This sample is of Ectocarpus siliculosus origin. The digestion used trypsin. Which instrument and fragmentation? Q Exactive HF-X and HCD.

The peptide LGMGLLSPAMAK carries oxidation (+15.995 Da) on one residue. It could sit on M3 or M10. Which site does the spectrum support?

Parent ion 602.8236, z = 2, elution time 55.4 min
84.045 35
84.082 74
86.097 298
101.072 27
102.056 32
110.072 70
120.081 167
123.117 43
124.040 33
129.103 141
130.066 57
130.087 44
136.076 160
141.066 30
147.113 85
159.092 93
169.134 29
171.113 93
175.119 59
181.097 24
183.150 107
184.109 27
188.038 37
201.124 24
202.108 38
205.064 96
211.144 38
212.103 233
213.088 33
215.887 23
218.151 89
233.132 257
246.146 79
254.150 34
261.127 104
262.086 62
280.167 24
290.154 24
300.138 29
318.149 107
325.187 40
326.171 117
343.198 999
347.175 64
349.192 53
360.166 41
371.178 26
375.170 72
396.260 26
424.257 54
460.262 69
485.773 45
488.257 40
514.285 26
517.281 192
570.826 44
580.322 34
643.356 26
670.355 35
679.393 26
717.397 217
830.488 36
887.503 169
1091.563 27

With the modification on M3 there is a fit to y5 at 517.281, y7 at 717.397 and y9 at 887.503; with it on M10 there is not. It sits on M3: LGM[Oxidation]GLLSPAMAK.

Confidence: 0.99
Interpreted peaks: y1 +K at 147.113 | y2 +A at 218.151 | y3 +M at 349.192 | y5 +PA at 517.281 | y7 +LS at 717.397 | y8 +L at 830.488 | y9 +G at 887.503 | y11 +GM[Oxidation] at 1091.563 | b2 +LG at 171.113 | b3 +M[Oxidation] at 318.149 | b4 +G at 375.170 | b5 +L at 488.257 | y1-H2O at 129.103 | y1-NH3 at 130.087 | y2-NH3 at 201.124 | b3-CH4SO at 254.150 | b3-H2O at 300.138 | b5-CH4SO at 424.257 | b7-H2O at 670.355 | a3 at 290.154 | a4 at 347.175 | a5 at 460.262 | p-CH4SO^2 at 570.826 | internal-GM[Oxidation]G at 262.086 | internal-PAMA at 371.178 | imm(K-NH3) at 84.082 | imm(L/I) at 86.097